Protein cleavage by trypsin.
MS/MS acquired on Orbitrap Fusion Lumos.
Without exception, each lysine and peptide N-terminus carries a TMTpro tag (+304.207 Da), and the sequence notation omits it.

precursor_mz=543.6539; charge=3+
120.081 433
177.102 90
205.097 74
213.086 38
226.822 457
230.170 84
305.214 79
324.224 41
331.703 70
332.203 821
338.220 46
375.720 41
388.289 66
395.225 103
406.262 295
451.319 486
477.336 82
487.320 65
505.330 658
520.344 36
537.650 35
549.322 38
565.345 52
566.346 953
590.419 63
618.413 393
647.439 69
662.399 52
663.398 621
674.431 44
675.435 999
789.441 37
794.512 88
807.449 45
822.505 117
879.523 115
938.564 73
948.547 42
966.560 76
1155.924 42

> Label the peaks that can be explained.
451.319 -> y1, 566.346 -> y2, 663.398 -> y3, 332.203 -> y3++, 375.720 -> y4++, 807.449 -> y5, 406.262 -> b1, 505.330 -> b2, 618.413 -> b3, 675.435 -> b4, 822.505 -> b5, 879.523 -> b6, 966.560 -> b7, 549.322 -> y2-NH3, 789.441 -> y5-H2O, 395.225 -> y5-H2O++, 487.320 -> b2-H2O, 948.547 -> b7-H2O, 477.336 -> a2, 590.419 -> a3, 647.439 -> a4, 794.512 -> a5, 938.564 -> a7, 537.650 -> prec-H2O+++, 177.102 -> int. GF-CO, 205.097 -> int. GF, 213.086 -> int. PN[+0.9840], 120.081 -> Imm-F, 305.214 -> intact tag

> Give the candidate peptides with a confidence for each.
TVIGFGSPN[+0.9840]K
Match confidence: 99%

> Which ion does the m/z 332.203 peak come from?
The ion y3++ accounts for m/z 332.203: the last 3 residues (PNK), charge 2+.

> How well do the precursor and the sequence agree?
Expected m/z 543.6550; deviation -2.0 ppm.

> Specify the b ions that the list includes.
b1, b2, b3, b4, b5, b6 and b7.

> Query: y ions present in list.
y1, y2, y3, y4 and y5.